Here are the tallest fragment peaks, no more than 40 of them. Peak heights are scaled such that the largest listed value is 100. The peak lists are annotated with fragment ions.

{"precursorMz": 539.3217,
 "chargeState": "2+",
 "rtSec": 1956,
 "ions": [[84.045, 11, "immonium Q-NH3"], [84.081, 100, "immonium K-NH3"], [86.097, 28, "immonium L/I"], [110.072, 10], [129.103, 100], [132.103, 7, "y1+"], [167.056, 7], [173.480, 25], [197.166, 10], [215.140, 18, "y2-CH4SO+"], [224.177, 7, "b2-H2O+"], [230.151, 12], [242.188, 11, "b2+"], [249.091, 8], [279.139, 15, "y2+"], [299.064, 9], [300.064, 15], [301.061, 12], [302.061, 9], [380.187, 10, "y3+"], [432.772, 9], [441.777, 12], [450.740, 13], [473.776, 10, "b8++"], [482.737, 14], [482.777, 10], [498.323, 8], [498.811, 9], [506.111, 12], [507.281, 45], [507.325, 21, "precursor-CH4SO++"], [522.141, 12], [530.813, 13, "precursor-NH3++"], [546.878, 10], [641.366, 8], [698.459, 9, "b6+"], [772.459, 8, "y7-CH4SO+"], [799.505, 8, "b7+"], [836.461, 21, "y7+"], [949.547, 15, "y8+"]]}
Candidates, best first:
1) KLTKQVTM(+15.99)L (98%)
PTMs: oxidation on M8 | Elemental formula: C47H88N12O14S | Monoisotopic mass: 1076.6264 Da | Error: +2.3 ppm | Explained intensity: 45% | Bond coverage: 5 of 8 | Protein match: SWI/SNF-related matrix-associated actin-dependent regulator of chromatin subfamily A containing DEAD/H box 1 (SMARCAD1, Q9H4L7) | Residues: 468-476

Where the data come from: The sample was prepared from Homo sapiens. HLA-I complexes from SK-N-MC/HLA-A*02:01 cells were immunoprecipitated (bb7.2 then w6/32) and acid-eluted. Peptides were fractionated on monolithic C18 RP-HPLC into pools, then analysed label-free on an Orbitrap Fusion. Sample details: run type: fraction series; strain: SK-N-MC expressing HLA-A*02:01; material: cells; health: Ewing sarcoma; treatment: interferon gamma; dose: 100 IU/mL; time: 24 h; extract: HLA class I peptides (bb7.2 immunoprecipitation); fraction: 8. Which protease was used? None; the peptides were measured undigested. MS2 spectra: HCD, acquired on Orbitrap Fusion.